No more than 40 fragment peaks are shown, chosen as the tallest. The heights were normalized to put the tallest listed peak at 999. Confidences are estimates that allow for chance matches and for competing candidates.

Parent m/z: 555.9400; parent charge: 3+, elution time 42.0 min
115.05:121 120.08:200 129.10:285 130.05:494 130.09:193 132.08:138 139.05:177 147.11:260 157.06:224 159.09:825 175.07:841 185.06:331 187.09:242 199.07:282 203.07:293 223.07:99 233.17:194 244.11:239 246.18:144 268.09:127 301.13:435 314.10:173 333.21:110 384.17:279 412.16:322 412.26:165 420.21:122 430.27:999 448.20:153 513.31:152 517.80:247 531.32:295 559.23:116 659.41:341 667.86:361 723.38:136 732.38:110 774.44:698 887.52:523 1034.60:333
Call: DSEGGWFIDKTPSVK
Conf.: 90%
Modified residues: none; Chemical formula: C75H112N18O25; Calculated mass: 1664.8046 Da; Backbone bonds with an ion: 11 of 14; Precursor neutral mass: 1664.798 Da; Residues whose order the peaks leave open: D1-S2, G4-W6
Matched peaks: 147.11: y1 | 246.18: y2 | 333.21: y3 | 430.27: y4 | 531.32: y5 | 659.41: y6 | 774.44: y7 | 887.52: y8 | 1034.60: y9 | 517.80: y9²⁺ | 667.86: y12²⁺ | 732.38: y13²⁺ | 203.07: b2 | 129.10: y1-H2O | 130.09: y1-NH3 | 412.26: y4-H2O | 513.31: y5-H2O | 723.38: y13-H2O²⁺ | 185.06: b2-H2O | 314.10: b3-H2O | 175.07: a2 | 115.05: GG internal | 244.11: GW internal | 301.13: GGW internal | 448.20: GGWF internal | 120.08: Imm-F | 159.09: Imm-W

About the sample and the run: This sample is of Homo sapiens origin. Protease used: trypsin. Fragmentation used: HCD.